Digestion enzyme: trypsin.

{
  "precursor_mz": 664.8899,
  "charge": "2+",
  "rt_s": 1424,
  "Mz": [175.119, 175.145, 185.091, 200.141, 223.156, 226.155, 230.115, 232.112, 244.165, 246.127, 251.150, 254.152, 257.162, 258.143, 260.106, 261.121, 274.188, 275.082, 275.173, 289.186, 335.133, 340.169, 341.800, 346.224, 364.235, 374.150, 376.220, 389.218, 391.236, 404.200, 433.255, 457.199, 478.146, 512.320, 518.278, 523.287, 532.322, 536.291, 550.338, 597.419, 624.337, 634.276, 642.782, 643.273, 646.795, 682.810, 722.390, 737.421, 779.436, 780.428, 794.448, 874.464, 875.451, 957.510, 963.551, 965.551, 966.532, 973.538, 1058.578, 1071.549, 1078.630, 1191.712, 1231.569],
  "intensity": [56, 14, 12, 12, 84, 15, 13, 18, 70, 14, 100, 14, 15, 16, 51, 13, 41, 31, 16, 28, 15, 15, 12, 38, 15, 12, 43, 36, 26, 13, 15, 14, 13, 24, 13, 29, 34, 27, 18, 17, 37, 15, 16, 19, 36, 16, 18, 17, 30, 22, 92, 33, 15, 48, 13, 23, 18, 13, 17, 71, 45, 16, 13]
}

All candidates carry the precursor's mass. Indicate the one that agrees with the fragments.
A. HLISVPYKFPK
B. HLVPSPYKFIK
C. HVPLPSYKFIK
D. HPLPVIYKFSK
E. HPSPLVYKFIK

HLISVPYKFPK (A).

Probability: 99%
Fragment assignments:
244.165	y2
391.236	y3
779.436	y6
965.551	y8
1078.630	y9
1191.712	y10
251.150	b2
364.235	b3
550.338	b5
226.155	y2-H2O
346.224	b3-H2O
433.255	b4-H2O
532.322	b5-H2O
223.156	a2
389.218	int. PYK
536.291	int. PYKF